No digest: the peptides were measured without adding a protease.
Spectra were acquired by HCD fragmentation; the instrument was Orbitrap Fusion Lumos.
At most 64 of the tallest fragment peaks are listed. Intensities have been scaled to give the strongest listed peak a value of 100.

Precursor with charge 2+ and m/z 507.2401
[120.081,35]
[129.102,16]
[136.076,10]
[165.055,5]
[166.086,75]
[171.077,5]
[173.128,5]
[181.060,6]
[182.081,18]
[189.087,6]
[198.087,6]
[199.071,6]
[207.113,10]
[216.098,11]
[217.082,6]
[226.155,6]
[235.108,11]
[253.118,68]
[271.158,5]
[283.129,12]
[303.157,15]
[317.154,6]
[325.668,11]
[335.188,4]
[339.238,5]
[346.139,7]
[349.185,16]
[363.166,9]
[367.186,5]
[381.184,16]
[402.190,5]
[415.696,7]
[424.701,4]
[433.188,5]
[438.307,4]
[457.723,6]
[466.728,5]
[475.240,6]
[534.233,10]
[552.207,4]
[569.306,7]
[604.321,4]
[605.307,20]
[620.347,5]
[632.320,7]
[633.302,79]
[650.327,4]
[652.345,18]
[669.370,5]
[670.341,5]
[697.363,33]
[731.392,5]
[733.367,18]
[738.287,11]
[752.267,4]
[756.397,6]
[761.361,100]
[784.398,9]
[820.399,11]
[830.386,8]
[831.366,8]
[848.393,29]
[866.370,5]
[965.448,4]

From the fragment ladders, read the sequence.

Since the precursor at m/z 507.2401 has charge 2+, its neutral mass is 1012.466 Da.

Stepping through the b ions from the N-terminus, beginning from a proton (1.007):
b ion 433.188: +432.181 = residues left unassigned
b ion 534.233: +101.045 = T
b ion 633.302: +99.069 = V
b ion 761.361: +128.059 = Q
b ion 848.393: +87.032 = S
Step from the final b ion to the whole peptide (MH+ - H2O): 147.07 = F

What the steps support is <432.181>TVQSF; they leave the rest open.

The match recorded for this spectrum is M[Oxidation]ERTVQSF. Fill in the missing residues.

432.181 = M[Oxidation]ER (calculated 432.179)
Its calculated mass is 1012.465 Da, and the precursor gives 1012.466.

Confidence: 95%
Other contenders: PSWYVQSF, probability 5%
Labelled peaks under the best match: 166.086: y(1), 253.118: y(2), 433.188: b(3), 534.233: b(4), 633.302: b(5), 317.154: b(5) 2+, 761.361: b(6), 848.393: b(7), 424.701: b(7) 2+, 235.108: y(2)-H2O, 363.166: y(3)-H2O, 569.306: b(5)-CH4SO, 697.363: b(6)-CH4SO, 784.398: b(7)-CH4SO, 830.386: b(7)-H2O, 831.366: b(7)-NH3, 415.696: b(7)-H2O 2+, 605.307: a(5), 733.367: a(6), 820.399: a(7), 475.240: prec-CH4SO 2+, 198.087: internal-QS-H2O, 216.098: internal-QS, 120.081: imm. F